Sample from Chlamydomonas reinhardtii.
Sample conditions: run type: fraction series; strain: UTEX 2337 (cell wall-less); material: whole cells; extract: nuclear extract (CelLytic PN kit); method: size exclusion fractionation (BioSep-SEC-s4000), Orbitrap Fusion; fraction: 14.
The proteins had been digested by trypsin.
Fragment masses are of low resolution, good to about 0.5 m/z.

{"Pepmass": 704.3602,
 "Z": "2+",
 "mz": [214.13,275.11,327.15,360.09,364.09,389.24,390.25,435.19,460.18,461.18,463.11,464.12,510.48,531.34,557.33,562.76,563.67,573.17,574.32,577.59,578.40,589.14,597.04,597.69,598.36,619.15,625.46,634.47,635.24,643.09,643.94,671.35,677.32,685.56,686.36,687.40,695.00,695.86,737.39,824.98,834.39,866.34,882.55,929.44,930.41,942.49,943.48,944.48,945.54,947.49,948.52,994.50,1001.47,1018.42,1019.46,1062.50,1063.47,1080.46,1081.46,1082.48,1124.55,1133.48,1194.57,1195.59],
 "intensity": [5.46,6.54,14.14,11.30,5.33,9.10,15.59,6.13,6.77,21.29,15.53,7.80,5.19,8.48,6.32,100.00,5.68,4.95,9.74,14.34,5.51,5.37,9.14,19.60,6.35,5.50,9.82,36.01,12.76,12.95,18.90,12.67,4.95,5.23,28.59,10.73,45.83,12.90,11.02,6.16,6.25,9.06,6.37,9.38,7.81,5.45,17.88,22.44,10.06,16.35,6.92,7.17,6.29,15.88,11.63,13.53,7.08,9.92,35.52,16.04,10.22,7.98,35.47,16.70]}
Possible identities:
1. NVLSQEYIAN[Deamidated]QK | good, 95%
PTMs: deamidation on N10
Bond coverage: 9 of 11
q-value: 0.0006
From protein: Uncharacterized protein (CHLRE_01g011000v5, A8HP90)
Position in protein: 177-188
What each peak is:
214.13 → b2
275.11 → y2
327.15 → b3
390.25 → y3
461.18 → y4
557.33 → y5-NH3
574.32 → y5
597.69 → y10²⁺
671.35 → b6
695.00 → prec-H2O²⁺
737.39 → y6
834.39 → b7
866.34 → y7
929.44 → b8-H2O
947.49 → b8
948.52 → b8 13C
994.50 → y8
1001.47 → b9-NH3
1018.42 → b9
1019.46 → b9 13C
1081.46 → y9
1082.48 → y9 13C
1133.48 → b10
1194.57 → y10
1195.59 → y10 13C